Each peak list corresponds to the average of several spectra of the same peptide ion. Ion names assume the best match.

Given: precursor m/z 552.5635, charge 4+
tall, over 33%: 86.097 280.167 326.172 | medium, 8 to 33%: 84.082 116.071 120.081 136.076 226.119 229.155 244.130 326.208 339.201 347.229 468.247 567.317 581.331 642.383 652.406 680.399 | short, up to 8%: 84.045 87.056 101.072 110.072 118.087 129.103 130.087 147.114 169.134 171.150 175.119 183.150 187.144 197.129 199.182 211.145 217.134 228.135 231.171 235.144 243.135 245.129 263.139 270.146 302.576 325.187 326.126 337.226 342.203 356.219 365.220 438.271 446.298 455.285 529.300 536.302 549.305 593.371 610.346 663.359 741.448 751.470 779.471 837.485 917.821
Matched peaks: y1 147.114, y3 347.229, y4 446.298, y5 593.371, y7 837.485, b2 244.130, b5 529.300, b6 642.383, b7 741.448, y1-H2O 129.103, y1-NH3 130.087, b2-H2O 226.119, K-NH3 immonium 84.082, L/I immonium 86.097, N immonium 87.056, F immonium 120.081, b2 13C 245.129
Possible identities:
#1 KDTIALVVSTLN[Deamidated]NPFFVSLK 55%
#2 KDTIALVVSTLNN[Deamidated]PFFVSLK 35%
Same sequence; the site is what is uncertain.
Protein's organism: Escherichia coli

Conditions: The sample under study is from Escherichia coli. Tandem mass spectra were obtained by HCD.